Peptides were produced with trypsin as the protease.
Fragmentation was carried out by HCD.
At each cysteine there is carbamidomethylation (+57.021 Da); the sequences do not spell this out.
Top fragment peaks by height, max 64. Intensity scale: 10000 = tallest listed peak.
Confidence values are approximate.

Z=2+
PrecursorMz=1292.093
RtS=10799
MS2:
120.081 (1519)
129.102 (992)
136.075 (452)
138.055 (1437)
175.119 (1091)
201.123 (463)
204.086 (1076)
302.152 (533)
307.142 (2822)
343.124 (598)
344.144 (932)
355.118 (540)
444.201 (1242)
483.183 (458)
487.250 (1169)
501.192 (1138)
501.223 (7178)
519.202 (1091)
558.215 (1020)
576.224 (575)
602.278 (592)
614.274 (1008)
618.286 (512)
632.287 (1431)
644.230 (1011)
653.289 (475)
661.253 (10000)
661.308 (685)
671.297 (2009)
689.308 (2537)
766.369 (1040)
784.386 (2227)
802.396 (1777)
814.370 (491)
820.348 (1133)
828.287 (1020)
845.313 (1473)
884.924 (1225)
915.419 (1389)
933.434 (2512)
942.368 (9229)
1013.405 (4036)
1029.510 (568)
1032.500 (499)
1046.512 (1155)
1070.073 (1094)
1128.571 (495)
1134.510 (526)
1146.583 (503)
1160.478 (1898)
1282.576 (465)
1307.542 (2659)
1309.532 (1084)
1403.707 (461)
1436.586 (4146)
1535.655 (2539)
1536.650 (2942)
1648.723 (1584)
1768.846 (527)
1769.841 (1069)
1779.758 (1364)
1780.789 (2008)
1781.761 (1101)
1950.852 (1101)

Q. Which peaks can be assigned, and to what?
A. 120.081 = Imm-F, 129.102 = y1-18, 201.123 = b2, 302.152 = int GLM, 307.142 = y2, 355.118 = int CGH, 444.201 = y3, 501.192 = int PWCG, 501.223 = y4, 614.274 = b7-18, 632.287 = b7, 644.230 = y5-17, 661.253 = y5, 671.297 = b8-18, 689.308 = b8, 784.386 = b9-18, 802.396 = b9, 915.419 = b10-18, 933.434 = b10, 1046.512 = b11, 1134.510 = y20^2+

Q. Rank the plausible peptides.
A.
1. ISDTGSAGLMLVEFFAPWCGHCK [near certain, 99%]

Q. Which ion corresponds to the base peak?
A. m/z 661.253: y5, the last 5 residues (CGHCK), charge 1+.

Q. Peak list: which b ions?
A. b2, b7, b8, b9, b10 and b11.

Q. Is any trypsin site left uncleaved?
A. Missed cleavages: none.